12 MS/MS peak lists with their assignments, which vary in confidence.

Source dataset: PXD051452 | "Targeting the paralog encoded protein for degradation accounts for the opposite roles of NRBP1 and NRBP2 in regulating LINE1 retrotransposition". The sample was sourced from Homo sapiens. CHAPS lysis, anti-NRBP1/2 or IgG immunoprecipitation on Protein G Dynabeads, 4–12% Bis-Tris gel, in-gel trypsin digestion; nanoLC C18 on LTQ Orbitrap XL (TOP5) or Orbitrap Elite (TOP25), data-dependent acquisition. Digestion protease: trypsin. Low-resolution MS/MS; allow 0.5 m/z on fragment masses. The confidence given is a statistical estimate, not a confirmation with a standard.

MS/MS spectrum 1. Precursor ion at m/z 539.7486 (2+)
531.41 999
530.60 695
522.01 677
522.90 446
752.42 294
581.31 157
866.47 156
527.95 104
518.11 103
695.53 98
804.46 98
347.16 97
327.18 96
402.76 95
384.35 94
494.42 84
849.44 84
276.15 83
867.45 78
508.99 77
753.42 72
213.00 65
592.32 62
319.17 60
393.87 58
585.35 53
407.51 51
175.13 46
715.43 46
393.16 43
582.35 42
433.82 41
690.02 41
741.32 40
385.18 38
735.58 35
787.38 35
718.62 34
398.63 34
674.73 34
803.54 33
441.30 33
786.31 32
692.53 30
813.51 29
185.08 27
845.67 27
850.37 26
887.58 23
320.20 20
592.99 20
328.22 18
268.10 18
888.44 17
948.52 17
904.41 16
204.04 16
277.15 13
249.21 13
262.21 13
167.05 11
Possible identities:
1) [Delta:H(2)C(2)]-DANGNSFATR | 70%
2) another sequence or form | 30%
Peaks accounted for: 175.13 y1 | 185.08 a2 | 213.00 b2 | 276.15 y2 | 327.18 b3 | 347.16 y3 | 384.35 b4 | 433.82 y8^2 | 494.42 y4 | 530.60 prec-H2O^2 | 581.31 y5 | 582.35 y5 isotope | 585.35 b6 | 695.53 y6 | 715.43 b7-NH3 | 752.42 y7 | 753.42 y7 isotope | 786.31 b8-NH3 | 803.54 b8 | 849.44 y8-NH3 | 850.37 y8-NH3 isotope | 866.47 y8 | 867.45 y8 isotope | 904.41 b9

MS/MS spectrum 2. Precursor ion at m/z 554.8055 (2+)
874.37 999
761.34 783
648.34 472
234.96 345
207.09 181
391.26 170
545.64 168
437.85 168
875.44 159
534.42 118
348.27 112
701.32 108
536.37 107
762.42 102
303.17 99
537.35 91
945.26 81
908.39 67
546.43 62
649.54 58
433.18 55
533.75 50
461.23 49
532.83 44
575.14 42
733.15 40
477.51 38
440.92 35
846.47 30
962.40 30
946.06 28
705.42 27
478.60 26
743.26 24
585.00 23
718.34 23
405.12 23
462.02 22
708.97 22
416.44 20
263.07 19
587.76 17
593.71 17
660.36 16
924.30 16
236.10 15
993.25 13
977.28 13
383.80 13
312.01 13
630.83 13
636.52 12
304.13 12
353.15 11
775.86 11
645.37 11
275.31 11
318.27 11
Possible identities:
1) YAILNE[Methyl]PFK | 90%
Share of listed intensity explained: 78% | Bond coverage: 6 of 8 | Protein's organism: Homo sapiens
Peaks accounted for: 207.09 a2 | 234.96 b2 | 348.27 b3 | 391.26 y3 | 433.18 a4 | 437.85 y7^2 | 461.23 b4 | 534.42 y4 | 545.64 prec-H2O^2 | 575.14 b5 | 648.34 y5 | 701.32 b6-NH3 | 718.34 b6 | 743.26 y6-H2O | 761.34 y6 | 762.42 y6 isotope | 874.37 y7 | 875.44 y7 isotope | 945.26 y8 or b8-NH3 | 962.40 b8

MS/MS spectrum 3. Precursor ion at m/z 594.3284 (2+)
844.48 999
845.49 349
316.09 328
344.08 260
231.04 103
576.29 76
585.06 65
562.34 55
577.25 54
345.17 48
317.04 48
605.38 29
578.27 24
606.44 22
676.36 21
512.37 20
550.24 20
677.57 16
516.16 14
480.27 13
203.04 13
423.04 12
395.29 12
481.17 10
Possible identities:
1) [Delta:H(2)C(2)]-M[Oxidation]GLPAAPFLTK | 40%
2) another sequence or form | 60%
Peaks accounted for: 203.04 a2 | 231.04 b2 | 316.09 a3 | 344.08 b3 | 512.37 b5 | 605.38 y5 | 676.36 y6 | 844.48 y8 | 845.49 y8 isotope

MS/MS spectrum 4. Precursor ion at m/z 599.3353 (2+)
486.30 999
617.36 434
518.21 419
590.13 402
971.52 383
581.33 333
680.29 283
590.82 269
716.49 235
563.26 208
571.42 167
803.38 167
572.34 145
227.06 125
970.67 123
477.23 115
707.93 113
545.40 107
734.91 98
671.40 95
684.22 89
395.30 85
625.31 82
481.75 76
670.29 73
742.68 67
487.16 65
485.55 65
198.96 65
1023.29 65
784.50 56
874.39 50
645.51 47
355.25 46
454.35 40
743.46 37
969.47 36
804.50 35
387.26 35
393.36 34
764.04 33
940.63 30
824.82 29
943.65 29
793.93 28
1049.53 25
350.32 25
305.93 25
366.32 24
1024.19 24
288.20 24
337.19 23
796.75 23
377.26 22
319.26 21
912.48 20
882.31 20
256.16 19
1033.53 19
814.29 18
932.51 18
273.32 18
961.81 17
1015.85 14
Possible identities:
1) [Delta:H(2)C(2)]-EAPASVVPFVR | 80%
2) another sequence or form | 20%
Peaks accounted for: 198.96 a2 | 227.06 b2 | 256.16 y2-H2O | 377.26 b4-H2O | 395.30 b4 | 477.23 y9-H2O^2 | 486.30 y9^2 | 518.21 y4 | 563.26 b6-H2O | 581.33 b6 | 590.13 prec-H2O^2 | 617.36 y5 | 680.29 b7 | 716.49 y6 | 803.38 y7 | 804.50 y7 isotope | 874.39 y8 | 971.52 y9

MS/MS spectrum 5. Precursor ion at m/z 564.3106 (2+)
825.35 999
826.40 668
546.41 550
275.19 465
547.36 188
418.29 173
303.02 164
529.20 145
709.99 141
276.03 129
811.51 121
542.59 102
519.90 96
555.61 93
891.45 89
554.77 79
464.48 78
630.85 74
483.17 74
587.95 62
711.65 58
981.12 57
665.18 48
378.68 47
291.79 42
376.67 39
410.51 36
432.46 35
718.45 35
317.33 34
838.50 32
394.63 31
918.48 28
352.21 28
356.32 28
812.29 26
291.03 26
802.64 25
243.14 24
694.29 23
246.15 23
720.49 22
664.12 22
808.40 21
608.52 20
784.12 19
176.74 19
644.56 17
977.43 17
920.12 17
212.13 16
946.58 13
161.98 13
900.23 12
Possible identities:
1) [Delta:H(2)C(2)]-YLDFVFAVK | 70%
2) another sequence or form | 30%
Peaks accounted for: 161.98 a1 | 246.15 y2 | 275.19 a2 | 303.02 b2 | 418.29 b3 | 664.12 b5 | 808.40 y7-NH3 | 811.51 b6 | 825.35 y7 | 826.40 y7 isotope

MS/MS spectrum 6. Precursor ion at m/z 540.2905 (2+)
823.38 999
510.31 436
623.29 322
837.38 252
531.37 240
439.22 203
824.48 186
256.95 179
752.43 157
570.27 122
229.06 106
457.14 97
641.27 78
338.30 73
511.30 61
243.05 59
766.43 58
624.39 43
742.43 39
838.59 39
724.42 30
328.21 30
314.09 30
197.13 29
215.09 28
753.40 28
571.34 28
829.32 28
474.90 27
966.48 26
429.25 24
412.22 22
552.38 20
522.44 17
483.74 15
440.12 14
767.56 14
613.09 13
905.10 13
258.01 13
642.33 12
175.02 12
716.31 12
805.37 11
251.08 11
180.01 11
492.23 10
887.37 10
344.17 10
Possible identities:
1) LE[Methyl]GE[Methyl]IATYR | 90%
Share of listed intensity explained: 80% | Bond coverage: 7 of 8 | Protein's organism: Homo sapiens
Peaks accounted for: 229.06 a2 | 256.95 b2 | 314.09 b3 | 338.30 y2 | 412.22 y7^2 | 429.25 a4 | 439.22 y3 | 440.12 y3 isotope | 457.14 b4 | 510.31 y4 | 511.30 y4 isotope | 531.37 prec-H2O^2 | 570.27 b5 | 571.34 b5 isotope | 623.29 y5 | 624.39 y5 isotope | 641.27 b6 | 642.33 b6 isotope | 724.42 b7-H2O | 742.43 b7 | 766.43 y6 | 767.56 y6 isotope | 823.38 y7 | 824.48 y7 isotope | 887.37 b8-H2O | 966.48 y8

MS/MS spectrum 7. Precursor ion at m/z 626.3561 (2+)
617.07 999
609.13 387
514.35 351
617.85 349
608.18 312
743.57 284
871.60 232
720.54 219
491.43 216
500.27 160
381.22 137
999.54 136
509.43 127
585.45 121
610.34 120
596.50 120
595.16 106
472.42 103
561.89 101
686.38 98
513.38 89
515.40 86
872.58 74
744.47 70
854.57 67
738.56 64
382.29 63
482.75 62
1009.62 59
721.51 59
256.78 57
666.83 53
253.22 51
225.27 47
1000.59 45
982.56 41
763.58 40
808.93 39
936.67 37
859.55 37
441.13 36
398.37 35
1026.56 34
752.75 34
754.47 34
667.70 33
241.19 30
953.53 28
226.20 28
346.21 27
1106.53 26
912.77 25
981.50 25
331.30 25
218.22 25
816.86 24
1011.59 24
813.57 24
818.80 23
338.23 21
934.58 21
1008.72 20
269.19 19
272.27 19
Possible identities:
1) [Delta:H(2)C(2)]-LLQQGTAPAQAK | 80%
2) another sequence or form | 20%
Peaks accounted for: 218.22 y2 | 225.27 a2 | 253.22 b2 | 346.21 y3 | 381.22 b3 | 491.43 b4-H2O | 500.27 y10^2 | 509.43 b4 | 514.35 y5 | 515.40 y5 isotope | 585.45 y6 | 617.07 prec-H2O^2 | 686.38 y7 | 720.54 b7-H2O | 738.56 b7 | 743.57 y8 | 744.47 y8 isotope | 854.57 y9-NH3 | 871.60 y9 | 872.58 y9 isotope | 981.50 y10-H2O | 982.56 y10-NH3 | 999.54 y10 | 1000.59 y10 isotope

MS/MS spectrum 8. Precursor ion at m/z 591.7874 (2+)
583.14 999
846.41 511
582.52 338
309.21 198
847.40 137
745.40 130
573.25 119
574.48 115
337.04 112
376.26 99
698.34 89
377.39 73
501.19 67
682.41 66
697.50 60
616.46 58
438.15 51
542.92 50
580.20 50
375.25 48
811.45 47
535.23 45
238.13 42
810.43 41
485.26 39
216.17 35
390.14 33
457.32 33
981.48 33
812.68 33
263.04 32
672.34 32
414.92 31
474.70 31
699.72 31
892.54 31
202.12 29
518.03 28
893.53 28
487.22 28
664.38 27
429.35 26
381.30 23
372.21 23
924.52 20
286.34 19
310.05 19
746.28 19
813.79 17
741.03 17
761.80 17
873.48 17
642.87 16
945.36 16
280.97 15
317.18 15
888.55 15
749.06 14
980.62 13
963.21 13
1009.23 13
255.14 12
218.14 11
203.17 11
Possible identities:
1) [Delta:H(2)C(2)]-FYTEDSPGLK | 80%
2) another sequence or form | 20%
Peaks accounted for: 309.21 a2 | 337.04 b2 | 438.15 b3 | 501.19 y5 | 583.14 prec-H2O^2 | 616.46 y6 | 664.38 b5-H2O | 682.41 b5 | 745.40 y7 | 746.28 y7 isotope | 846.41 y8 | 847.40 y8 isotope

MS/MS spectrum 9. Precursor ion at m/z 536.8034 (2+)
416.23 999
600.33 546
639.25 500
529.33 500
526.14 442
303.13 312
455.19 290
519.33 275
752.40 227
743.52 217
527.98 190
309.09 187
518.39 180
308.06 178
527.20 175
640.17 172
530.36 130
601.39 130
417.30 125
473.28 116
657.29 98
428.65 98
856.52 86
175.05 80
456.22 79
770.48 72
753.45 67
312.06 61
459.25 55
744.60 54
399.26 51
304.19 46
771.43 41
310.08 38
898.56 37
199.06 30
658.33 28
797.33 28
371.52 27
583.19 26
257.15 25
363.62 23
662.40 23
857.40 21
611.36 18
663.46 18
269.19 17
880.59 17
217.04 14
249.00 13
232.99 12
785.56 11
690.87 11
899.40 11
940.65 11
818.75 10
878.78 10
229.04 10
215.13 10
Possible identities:
1) ESLE[Methyl]ALLQR | 90%
Share of listed intensity explained: 81% | Bond coverage: 7 of 8 | Protein's organism: Homo sapiens
Peaks accounted for: 175.05 y1 | 199.06 b2-H2O | 217.04 b2 | 303.13 y2 | 312.06 b3-H2O | 399.26 y3-NH3 | 416.23 y3 | 417.30 y3 isotope | 428.65 y7^2 | 455.19 b4-H2O | 473.28 b4 | 526.14 b5-H2O | 527.20 b5-H2O isotope | 527.98 prec-H2O^2 | 529.33 y4 | 530.36 y4 isotope | 600.33 y5 | 601.39 y5 isotope | 639.25 b6-H2O | 640.17 b6-H2O isotope | 657.29 b6 | 658.33 b6 isotope | 743.52 y6 | 744.60 y6 isotope | 752.40 b7-H2O | 753.45 b7-H2O isotope | 770.48 b7 | 771.43 b7 isotope | 856.52 y7 | 857.40 y7 isotope | 898.56 b8 | 899.40 b8 isotope

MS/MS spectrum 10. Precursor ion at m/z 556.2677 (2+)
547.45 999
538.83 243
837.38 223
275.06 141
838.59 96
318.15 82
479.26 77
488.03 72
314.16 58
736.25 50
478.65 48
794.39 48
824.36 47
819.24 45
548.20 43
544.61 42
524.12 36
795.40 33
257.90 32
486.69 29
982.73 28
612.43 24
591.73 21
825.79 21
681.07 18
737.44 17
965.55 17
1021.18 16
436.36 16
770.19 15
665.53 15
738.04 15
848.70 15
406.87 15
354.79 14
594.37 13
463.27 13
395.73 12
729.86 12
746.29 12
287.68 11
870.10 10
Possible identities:
1) HHTAAFEE[Methyl]R | 85%
2) another sequence or form | 15%
Share of listed intensity explained: 56% | Bond coverage: 3 of 8 | Protein's organism: Homo sapiens
Peaks accounted for: 275.06 b2 | 318.15 y2 | 547.45 prec-H2O^2 | 736.25 y6 | 737.44 y6 isotope | 794.39 b7 | 837.38 y7

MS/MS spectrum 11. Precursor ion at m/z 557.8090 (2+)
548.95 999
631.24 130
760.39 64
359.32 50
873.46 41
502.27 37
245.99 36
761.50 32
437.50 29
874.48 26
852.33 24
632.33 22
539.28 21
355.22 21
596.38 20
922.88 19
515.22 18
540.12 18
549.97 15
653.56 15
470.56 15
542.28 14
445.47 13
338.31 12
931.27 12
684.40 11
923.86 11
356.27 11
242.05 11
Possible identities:
1) QLLEEE[Methyl]LAR | 85%
2) another sequence or form | 15%
Share of listed intensity explained: 86% | Bond coverage: 5 of 8 | Protein's organism: Homo sapiens
Peaks accounted for: 355.22 b3 | 359.32 y3 | 437.50 y7^2 | 502.27 y4 | 548.95 prec-H2O^2 | 596.38 b5-NH3 | 631.24 y5 | 632.33 y5 isotope | 760.39 y6 | 761.50 y6 isotope | 852.33 b7-NH3 | 873.46 y7 | 874.48 y7 isotope

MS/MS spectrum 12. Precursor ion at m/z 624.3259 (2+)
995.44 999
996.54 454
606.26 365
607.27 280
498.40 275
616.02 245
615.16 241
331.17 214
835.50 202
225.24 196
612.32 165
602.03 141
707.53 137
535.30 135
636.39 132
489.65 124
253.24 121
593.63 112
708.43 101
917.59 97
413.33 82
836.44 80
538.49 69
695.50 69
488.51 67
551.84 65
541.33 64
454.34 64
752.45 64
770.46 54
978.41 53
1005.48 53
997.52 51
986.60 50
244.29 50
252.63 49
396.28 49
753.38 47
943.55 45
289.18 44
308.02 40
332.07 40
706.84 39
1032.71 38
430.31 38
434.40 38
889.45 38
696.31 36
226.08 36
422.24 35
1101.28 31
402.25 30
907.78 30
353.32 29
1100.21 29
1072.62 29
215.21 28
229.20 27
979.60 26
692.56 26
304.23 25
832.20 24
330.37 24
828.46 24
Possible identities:
1) [Delta:H(2)C(2)]-LIC[Carbamidomethyl]QATGFSPK | 80%
2) another sequence or form | 20%
Peaks accounted for: 225.24 a2 | 244.29 y2 | 253.24 b2 | 331.17 y3 | 413.33 b3 | 498.40 y9^2 | 535.30 y5 | 541.33 b4 | 612.32 b5 | 615.16 prec-H2O^2 | 636.39 y6 | 695.50 b6-H2O | 707.53 y7 | 752.45 b7-H2O | 770.46 b7 | 835.50 y8 | 836.44 y8 isotope | 917.59 b8 | 978.41 y9-NH3 | 979.60 y9-NH3 isotope | 986.60 b9-H2O | 995.44 y9 | 996.54 y9 isotope